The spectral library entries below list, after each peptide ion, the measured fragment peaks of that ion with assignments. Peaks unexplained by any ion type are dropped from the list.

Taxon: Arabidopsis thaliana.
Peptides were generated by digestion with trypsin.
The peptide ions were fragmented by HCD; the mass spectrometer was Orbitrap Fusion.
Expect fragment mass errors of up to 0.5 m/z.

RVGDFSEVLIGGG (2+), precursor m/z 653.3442
{120.0, 5} (imm. F); {133.0, 14} (y2); {228.1, 5} (a2); {286.1, 5} (y4-NH3); {303.1, 14} (y4)
{416.2, 14} (y5); {428.1, 10} (b4); {445.8, 7} (b8++); {575.1, 8} (b5); {791.5, 100} (b7)
{862.5, 13} (a8); {890.5, 97} (b8); {1003.6, 93} (b9); {1088.5, 19} (a10)
Probability: 0.99

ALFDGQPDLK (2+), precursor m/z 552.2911
{120.0, 76} (imm. F); {129.0, 22} (y1-H2O); {157.0, 73} (a2); {185.1, 28} (b2); {260.3, 37} (y2)
{472.3, 100} (y4); {772.2, 29} (y7); {919.5, 28} (y8)
Probability: 0.99

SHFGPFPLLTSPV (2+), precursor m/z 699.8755
{215.1, 100} (y2); {225.1, 14} (b2); {302.1, 20} (y3); {372.2, 7} (b3); {385.6, 16} (b7++)
{429.3, 15} (b4); {645.3, 8} (a6); {655.2, 5} (b6-H2O); {673.2, 28} (b6); {674.2, 6} (b6 iso1)
{883.5, 24} (b8); {996.5, 9} (b9); {1079.6, 8} (b10-H2O)
Probability: 0.99

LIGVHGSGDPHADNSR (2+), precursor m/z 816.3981
{175.0, 6} (y1); {199.1, 13} (a2); {227.1, 11} (b2); {284.2, 20} (b3); {376.2, 19} (y3)
{491.1, 5} (y4); {492.2, 7} (a5); {520.2, 5} (b5); {562.2, 6} (y5); {625.2, 20} (y12++)
{699.2, 5} (y6); {779.3, 11} (y7-NH3); {796.3, 100} (y7); {797.4, 14} (y7 iso1); {836.3, 13} (b9)
{1112.4, 27} (y11); {1113.4, 7} (y11 iso1); {1249.5, 11} (y12)
Probability: 0.99